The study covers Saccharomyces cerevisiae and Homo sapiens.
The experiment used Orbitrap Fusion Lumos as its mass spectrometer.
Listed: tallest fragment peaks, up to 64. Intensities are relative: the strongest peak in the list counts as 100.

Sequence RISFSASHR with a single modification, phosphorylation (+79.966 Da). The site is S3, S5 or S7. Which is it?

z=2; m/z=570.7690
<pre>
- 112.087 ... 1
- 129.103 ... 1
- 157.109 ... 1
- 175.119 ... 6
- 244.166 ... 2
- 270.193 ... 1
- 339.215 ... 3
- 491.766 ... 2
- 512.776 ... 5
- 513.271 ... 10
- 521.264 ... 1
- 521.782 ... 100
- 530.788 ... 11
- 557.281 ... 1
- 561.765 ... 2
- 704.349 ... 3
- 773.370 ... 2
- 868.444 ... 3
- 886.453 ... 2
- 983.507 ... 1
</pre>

S3 carries the modification: RIS[Phospho]FSASHR. The observation of y5 at 557.281 and y6 at 704.349 is consistent with S3 and inconsistent with S5. S3, not S7, is consistent with y5 at 557.281 and y6 at 704.349.

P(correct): 99%
Peaks accounted for:
m/z 521.782: precursor-H3PO4^2
m/z 175.119: y1
m/z 868.444: b8-H3PO4
m/z 704.349: y6
m/z 339.215: b3-H3PO4
m/z 561.765: precursor-H2O^2
m/z 773.370: y7-H3PO4
m/z 886.453: y8-H3PO4
m/z 112.087: immonium R-NH3
m/z 270.193: b2
m/z 157.109: y1-H2O
m/z 557.281: y5